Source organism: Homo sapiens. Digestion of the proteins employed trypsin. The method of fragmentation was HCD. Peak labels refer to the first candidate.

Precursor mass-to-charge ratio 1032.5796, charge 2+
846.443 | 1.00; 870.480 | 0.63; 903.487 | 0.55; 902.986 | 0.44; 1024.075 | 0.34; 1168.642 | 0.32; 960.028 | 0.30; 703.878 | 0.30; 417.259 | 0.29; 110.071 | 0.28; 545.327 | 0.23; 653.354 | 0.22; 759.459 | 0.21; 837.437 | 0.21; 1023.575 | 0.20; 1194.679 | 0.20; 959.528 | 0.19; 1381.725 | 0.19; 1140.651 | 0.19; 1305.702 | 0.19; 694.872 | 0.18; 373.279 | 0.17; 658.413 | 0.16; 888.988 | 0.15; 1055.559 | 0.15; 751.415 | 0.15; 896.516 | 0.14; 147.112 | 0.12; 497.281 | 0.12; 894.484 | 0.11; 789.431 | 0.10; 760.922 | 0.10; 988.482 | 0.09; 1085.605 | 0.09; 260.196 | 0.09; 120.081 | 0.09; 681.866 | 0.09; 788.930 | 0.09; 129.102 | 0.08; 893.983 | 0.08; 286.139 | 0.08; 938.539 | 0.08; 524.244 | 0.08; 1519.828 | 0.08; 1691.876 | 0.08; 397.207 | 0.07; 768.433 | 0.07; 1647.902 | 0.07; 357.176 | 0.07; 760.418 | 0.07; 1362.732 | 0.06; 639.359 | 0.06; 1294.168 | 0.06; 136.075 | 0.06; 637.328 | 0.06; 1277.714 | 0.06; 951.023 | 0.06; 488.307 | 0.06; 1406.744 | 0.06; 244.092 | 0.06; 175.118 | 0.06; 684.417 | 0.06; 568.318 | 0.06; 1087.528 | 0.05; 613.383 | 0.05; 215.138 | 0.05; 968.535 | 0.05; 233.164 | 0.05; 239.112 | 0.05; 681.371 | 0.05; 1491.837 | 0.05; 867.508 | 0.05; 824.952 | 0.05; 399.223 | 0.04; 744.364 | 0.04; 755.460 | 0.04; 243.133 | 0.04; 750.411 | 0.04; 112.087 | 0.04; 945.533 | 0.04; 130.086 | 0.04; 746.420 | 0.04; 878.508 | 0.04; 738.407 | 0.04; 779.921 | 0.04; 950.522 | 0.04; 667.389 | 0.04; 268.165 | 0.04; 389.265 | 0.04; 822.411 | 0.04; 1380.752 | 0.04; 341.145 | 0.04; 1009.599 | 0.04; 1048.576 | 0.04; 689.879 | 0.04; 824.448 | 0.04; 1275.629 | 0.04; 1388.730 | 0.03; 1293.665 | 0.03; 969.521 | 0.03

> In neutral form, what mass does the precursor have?
2063.145 Da; that is (m/z − 1.00728) times 2.

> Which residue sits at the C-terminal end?
That is lysine (K).

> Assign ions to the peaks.
147.112 y1+, 260.196 y2+, 373.279 y3+, 488.307 y4+, 545.327 y5+, 658.413 y6+, 759.459 y7+, 896.516 y8+, 1009.599 y9+, 1194.679 y11+, 1380.752 y13+, 1647.902 y16+, 824.448 y16++, 417.259 b3+, 613.383 b5+, 684.417 b6+, 755.460 b7+, 870.480 b8+, 1055.559 b10+, 1168.642 b11+, 1305.702 b12+, 653.354 b12++, 1406.744 b13+, 703.878 b13++, 1519.828 b14+, 760.418 b14++, 788.930 b15++, 1691.876 b16+, 846.443 b16++, 902.986 b17++, 959.528 b18++, 129.102 y1-H2O+, 130.086 y1-NH3+, 878.508 y8-H2O+, 1362.732 y13-H2O+, 681.866 y13-H2O++, 497.281 b4-NH3+, 667.389 b6-NH3+, 1388.730 b13-H2O+, 694.872 b13-H2O++, 751.415 b14-H2O++, 779.921 b15-H2O++, 837.437 b16-H2O++, 893.983 b17-H2O++, 950.522 b18-H2O++, 951.023 b18-NH3++, 233.164 a2+, 389.265 a3+, 1140.651 a11+, 1277.714 a12+, 1491.837 a14+, 1023.575 precursor-H2O++, 1024.075 precursor-NH3++, 215.138 int(TL), 239.112 int(HT), 244.092 int(ADG), 268.165 int(PVA), 286.139 int(LGD), 357.176 int(VAAD), 399.223 int(LGDL), 110.071 H immonium, 112.087 R-NH3 immonium, 120.081 F immonium, 760.922 b14++ iso1, 789.431 b15++ iso1, 824.952 y16++ iso1, 894.484 b17-H2O++ iso1, 903.487 b17++ iso1, 960.028 b18++ iso1

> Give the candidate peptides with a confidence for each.
* LFRPVAADGQLHTLGDLLK (confidence 99%)

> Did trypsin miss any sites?
No, none.

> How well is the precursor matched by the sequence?
Referenced to the computed m/z of 1032.5837, the error is -3.9 ppm.